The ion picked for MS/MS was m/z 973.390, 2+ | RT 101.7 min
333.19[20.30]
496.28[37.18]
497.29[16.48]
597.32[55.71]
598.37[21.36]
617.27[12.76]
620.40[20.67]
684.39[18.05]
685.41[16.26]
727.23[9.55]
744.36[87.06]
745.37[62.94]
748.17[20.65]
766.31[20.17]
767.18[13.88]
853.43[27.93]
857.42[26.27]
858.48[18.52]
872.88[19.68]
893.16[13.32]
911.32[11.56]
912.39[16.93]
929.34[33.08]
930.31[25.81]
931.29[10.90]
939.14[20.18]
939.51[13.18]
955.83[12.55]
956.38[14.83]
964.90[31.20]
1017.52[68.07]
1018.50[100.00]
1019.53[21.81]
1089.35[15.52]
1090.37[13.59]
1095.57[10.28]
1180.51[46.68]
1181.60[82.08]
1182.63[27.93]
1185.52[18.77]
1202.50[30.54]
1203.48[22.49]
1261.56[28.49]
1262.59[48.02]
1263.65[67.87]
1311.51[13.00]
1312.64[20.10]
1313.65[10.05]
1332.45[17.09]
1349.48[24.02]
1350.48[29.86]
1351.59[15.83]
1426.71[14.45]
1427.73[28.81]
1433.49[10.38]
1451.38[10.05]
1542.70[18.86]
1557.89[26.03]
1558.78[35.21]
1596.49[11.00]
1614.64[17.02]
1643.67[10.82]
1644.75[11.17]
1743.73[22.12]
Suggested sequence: SDTTDDMYC[+57.0215]IFTYEGK
Chance of being right: 99%
Next best: none in contention
Modified residues: carbamidomethylation on C9; Formula: C83H120N18O32S2; Share of listed intensity explained: 39%; Bond coverage: 10 of 15; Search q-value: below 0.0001; Source protein: ADF-H domain-containing protein (AB1Y20_016788, A0AB34IB35); Protein positions: 61-76; Protein's organism: Prymnesium parvum; Observed mass: 1944.765 Da
Fragment matches:
333.19[20.30] <y(3)>
496.28[37.18] <y(4)>
497.29[16.48] <y(4) iso1>
597.32[55.71] <y(5)>
598.37[21.36] <y(5) iso1>
617.27[12.76] <b(6)-H2O>
620.40[20.67] <unknown>
684.39[18.05] <unknown>
685.41[16.26] <unknown>
727.23[9.55] <unknown>
744.36[87.06] <y(6)>
745.37[62.94] <unknown>
748.17[20.65] <b(7)-H2O>
766.31[20.17] <b(7)>
767.18[13.88] <unknown>
853.43[27.93] <unknown>
857.42[26.27] <y(7)>
858.48[18.52] <y(7) iso1>
872.88[19.68] <unknown>
893.16[13.32] <unknown>
911.32[11.56] <b(8)-H2O>
912.39[16.93] <unknown>
929.34[33.08] <b(8)>
930.31[25.81] <unknown>
931.29[10.90] <unknown>
939.14[20.18] <unknown>
939.51[13.18] <unknown>
955.83[12.55] <unknown>
956.38[14.83] <unknown>
964.90[31.20] <unknown>
1017.52[68.07] <y(8)>
1018.50[100.00] <unknown>
1019.53[21.81] <unknown>
1089.35[15.52] <b(9)>
1090.37[13.59] <b(9) iso1>
1095.57[10.28] <unknown>
1180.51[46.68] <y(9)>
1181.60[82.08] <unknown>
1182.63[27.93] <unknown>
1185.52[18.77] <unknown>
1202.50[30.54] <b(10)>
1203.48[22.49] <b(10) iso1>
1261.56[28.49] <unknown>
1262.59[48.02] <unknown>
1263.65[67.87] <unknown>
1311.51[13.00] <y(10)>
1312.64[20.10] <unknown>
1313.65[10.05] <unknown>
1332.45[17.09] <unknown>
1349.48[24.02] <b(11)>
1350.48[29.86] <unknown>
1351.59[15.83] <unknown>
1426.71[14.45] <y(11)>
1427.73[28.81] <unknown>
1433.49[10.38] <unknown>
1451.38[10.05] <unknown>
1542.70[18.86] <unknown>
1557.89[26.03] <unknown>
1558.78[35.21] <unknown>
1596.49[11.00] <unknown>
1614.64[17.02] <unknown>
1643.67[10.82] <unknown>
1644.75[11.17] <unknown>
1743.73[22.12] <y(14)>

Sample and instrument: Sample from Prymnesium parvum. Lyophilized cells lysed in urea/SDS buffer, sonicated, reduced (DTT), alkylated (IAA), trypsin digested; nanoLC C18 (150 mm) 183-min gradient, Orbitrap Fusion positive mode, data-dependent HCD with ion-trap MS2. Conditions of this sample: strain: 12B1; material: lyophilized cell pellet; extract: tryptic peptides (urea/SDS lysate). Cleavage enzyme: trypsin. Spectra were acquired by CID fragmentation; the instrument was Orbitrap Fusion. Fragment m/z values are accurate only to about 0.5.